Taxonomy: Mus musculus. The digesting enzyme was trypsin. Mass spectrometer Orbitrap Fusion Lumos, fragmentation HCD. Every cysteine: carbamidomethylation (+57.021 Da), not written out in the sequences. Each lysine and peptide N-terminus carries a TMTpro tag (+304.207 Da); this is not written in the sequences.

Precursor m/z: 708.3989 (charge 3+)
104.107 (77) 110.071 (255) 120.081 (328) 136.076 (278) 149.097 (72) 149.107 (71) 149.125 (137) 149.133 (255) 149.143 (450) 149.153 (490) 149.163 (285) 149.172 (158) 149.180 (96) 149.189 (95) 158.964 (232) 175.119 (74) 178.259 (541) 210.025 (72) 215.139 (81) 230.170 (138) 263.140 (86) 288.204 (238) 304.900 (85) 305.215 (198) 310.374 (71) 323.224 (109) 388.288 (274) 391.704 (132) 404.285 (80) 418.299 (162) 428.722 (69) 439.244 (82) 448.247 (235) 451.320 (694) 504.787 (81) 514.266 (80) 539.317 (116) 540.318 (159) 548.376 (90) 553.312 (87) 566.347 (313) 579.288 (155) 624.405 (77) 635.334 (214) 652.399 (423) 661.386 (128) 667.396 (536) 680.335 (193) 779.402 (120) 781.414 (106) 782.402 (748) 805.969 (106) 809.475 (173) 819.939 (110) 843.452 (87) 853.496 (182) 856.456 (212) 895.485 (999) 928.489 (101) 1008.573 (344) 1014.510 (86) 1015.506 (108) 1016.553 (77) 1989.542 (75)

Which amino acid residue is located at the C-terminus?
Lysine [K].

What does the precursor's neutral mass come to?
The neutral mass is 2122.175 Da, from (m/z − 1.00728) × 3.

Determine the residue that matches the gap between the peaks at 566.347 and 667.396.
The residue mass of threonine (T) is 101.048, which matches the gap of 101.049.

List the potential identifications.
1. TGDGFLIVYSVTDK (confidence 0.99)

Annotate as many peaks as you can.
120.081 is imm. F, 136.076 is imm. Y, 305.215 is cleaved tag, 451.320 is y1, 566.347 is y2, 635.334 is b4, 667.396 is y3, 782.402 is b5, 853.496 is y5, 895.485 is b6, 1008.573 is b7, 1016.553 is y6

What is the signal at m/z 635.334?
The m/z 635.334 peak is b4, meaning the first 4 residues (TGDG), charge 1+.

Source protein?
Ras-related protein M-Ras (Mras, O08989), residues 84 to 97.

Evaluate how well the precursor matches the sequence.
Referenced to the computed m/z of 708.4008, the error is -2.8 ppm.